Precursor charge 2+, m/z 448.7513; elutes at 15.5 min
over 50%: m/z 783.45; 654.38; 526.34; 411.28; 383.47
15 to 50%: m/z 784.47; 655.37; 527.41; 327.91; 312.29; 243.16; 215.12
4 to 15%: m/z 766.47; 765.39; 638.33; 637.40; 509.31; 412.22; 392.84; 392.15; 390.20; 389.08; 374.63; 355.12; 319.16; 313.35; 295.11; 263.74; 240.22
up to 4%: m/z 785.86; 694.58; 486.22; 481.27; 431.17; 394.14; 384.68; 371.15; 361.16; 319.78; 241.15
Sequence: IEKDVHR
Estimated confidence: almost certain
Modified residues: none
Elemental formula: C38H65N13O12
Monoisotopic mass: 895.4876 Da
Share of listed intensity explained: 78%
Bond coverage: 5 of 6
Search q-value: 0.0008
Annotated peaks:
  215.12 a2
  243.16 b2
  263.74 y4++
  295.11 y2-NH3
  312.29 y2
  327.91 y5++
  371.15 b3
  392.15 y6++
  411.28 y3
  412.22 y3 isotope
  486.22 b4
  509.31 y4-NH3
  526.34 y4
  527.41 y4 isotope
  637.40 y5-NH3
  654.38 y5
  655.37 y5 isotope
  765.39 y6-H2O
  783.45 y6
  784.47 y6 isotope

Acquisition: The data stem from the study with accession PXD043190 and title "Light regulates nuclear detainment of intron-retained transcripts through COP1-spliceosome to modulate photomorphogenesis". Species of origin: Arabidopsis thaliana. Recorded for this sample: genotype: DCS6 overexpression (YFP tag); treatment: immunoprecipitation bait DCS6 (YFP tag). Cleavage enzyme: trypsin. Acquisition details: instrument Orbitrap Fusion, fragmentation HCD. Fragment tolerance: 0.5 m/z.